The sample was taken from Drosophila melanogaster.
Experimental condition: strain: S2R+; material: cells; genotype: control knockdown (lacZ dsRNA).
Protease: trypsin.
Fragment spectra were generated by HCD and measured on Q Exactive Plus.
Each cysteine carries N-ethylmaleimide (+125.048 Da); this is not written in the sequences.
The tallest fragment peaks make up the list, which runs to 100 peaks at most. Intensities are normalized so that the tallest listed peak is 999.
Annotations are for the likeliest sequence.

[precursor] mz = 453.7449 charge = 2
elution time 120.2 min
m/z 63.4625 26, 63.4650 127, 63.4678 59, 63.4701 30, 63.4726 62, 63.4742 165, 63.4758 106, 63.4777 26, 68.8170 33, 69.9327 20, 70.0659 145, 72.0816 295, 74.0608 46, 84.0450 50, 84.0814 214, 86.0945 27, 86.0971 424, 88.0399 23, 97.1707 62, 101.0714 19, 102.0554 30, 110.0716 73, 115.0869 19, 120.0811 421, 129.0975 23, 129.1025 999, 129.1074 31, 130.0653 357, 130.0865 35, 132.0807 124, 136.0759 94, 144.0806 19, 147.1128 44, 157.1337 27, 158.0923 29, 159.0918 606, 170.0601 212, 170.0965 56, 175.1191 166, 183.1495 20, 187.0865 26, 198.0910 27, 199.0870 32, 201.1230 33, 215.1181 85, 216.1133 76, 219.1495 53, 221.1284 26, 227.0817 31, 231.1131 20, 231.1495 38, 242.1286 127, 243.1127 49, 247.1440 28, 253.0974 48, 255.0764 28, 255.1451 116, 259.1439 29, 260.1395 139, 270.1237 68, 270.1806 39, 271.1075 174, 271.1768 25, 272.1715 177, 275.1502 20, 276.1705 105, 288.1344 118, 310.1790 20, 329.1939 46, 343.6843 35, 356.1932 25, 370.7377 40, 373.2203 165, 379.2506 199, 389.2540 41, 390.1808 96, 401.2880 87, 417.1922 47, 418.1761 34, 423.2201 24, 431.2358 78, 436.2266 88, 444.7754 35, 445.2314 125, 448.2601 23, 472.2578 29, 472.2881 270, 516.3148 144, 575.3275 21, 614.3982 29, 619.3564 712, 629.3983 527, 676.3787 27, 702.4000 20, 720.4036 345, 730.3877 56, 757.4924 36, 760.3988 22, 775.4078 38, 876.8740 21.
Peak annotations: imm(P) = 70.0659; imm(V) = 72.0816; imm(T) = 74.0608; imm(F) = 120.0811; y_1-NH3 = 158.0923; imm(W) = 159.0918; y_1 = 175.1191; y_2-NH3 = 255.1451; a_2 = 260.1395; b_2-H2O = 270.1237; y_2 = 272.1715; b_2 = 288.1344; y_5(2+) = 310.1790; y_3-NH3 = 356.1932; y_3 = 373.2203; b_3-H2O = 417.1922; prec-NH3(2+) = 445.2314; y_4 = 472.2881; y_5 = 619.3564; y_6-H2O = 702.4000; y_6 = 720.4036
Possible identities: {"WTFVTPR": "confident"}
Elemental formula: C44H63N11O10 | Precursor error: -0.8 ppm | Share of listed intensity explained: 38% | Order not fixed by the main ion series: none